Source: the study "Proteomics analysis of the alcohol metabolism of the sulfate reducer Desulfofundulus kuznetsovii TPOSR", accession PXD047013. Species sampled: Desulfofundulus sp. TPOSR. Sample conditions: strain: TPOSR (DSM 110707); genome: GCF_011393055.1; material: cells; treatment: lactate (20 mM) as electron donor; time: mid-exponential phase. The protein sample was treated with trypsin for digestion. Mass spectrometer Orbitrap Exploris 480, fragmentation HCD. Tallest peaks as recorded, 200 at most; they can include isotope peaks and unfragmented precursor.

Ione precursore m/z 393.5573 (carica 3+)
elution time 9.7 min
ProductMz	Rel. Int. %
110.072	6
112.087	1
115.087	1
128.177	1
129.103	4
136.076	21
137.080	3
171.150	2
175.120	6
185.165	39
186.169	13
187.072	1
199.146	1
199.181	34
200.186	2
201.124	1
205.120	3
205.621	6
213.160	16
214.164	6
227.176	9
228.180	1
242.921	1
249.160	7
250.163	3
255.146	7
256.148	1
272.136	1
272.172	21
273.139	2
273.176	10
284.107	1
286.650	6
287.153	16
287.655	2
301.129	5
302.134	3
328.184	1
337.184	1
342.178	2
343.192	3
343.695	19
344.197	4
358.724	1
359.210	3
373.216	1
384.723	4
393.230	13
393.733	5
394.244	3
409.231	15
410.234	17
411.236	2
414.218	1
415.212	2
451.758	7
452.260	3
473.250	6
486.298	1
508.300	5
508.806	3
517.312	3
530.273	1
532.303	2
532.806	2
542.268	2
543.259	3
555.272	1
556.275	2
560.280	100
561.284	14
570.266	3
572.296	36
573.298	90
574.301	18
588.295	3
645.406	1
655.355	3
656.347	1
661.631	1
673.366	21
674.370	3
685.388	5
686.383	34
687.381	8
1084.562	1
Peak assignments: 112.087 is Imm-R-NH3, 136.076 is Imm-Y, 137.080 is Imm-Y M+1, 175.120 is y(1), 249.160 is a(2), 250.163 is a(2) M+1, 272.136 is y(2)-H2O, 358.724 is y(6)²⁺, 451.758 is y(8)²⁺, 452.260 is y(8)²⁺ M+1, 508.300 is y(9)²⁺, 508.806 is y(9)²⁺ M+1, 517.312 is y(4), 645.406 is y(5)
Peptide: YLDAAKKVDR
Estimated confidence: 90%
Could also be: nothing close
Modified residues: none | Molecular formula: C52H87N15O16 | Calculated mass: 1177.6455 Da | Precursor mass error: +3.9 ppm | Explained intensity: 9% | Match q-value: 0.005 | Source protein: Large ribosomal subunit protein uL1 (rplA, A0A1M6LZI2) | Neutral mass: 1177.650 Da | Order not shown by the fragments: D3-A4, K7-D9